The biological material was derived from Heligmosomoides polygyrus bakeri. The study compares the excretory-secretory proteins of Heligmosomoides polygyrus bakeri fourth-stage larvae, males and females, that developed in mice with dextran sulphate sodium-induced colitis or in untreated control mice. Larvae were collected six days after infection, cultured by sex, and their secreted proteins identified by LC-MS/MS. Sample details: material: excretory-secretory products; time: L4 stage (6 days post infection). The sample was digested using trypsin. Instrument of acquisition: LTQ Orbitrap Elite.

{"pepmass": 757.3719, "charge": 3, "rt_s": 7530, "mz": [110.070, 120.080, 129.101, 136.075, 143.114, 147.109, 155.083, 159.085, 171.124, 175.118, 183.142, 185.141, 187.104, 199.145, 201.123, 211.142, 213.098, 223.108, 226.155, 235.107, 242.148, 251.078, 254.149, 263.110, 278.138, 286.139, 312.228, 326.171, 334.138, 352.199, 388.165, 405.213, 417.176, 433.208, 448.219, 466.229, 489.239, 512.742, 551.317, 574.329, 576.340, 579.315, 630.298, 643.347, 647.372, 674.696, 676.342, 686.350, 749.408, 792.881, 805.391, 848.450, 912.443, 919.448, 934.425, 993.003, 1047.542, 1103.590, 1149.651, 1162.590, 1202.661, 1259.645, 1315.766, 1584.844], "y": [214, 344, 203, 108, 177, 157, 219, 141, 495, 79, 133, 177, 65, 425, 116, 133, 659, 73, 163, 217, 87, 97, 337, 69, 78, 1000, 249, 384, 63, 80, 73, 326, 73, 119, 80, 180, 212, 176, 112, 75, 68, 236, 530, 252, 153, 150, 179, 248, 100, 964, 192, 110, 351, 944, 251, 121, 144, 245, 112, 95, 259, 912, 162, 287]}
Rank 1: VAN[+0.9840]FPGVPDIPDIEEGSFTHK
Match confidence: 85%
Molecular formula: C103H152N24O34
Theoretical neutral mass: 2269.0903 Da
Precursor error: +1.6 ppm
Matched intensity: 43%
Bonds covered: 6 of 20
Protein's organism: Heligmosomoides polygyrus
Residues the ladder does not order: V1-N3, P5-V7, P8-I10, P11-I13, G16-K21
What each peak is:
immonium H	110.070
immonium F	120.080
y1-18	129.101
internal PGV	254.149
b3	286.139
internal PDI	326.171
internal AN[+0.9840]F	334.138
a4	405.213
internal N[+0.9840]FPG	417.176
b4	433.208
internal PGVPD	466.229
internal PGVPDI	579.315
y11^2	630.298
y6	676.342
b7	686.350
y14^2	792.881
y17^2	919.448
y8	934.425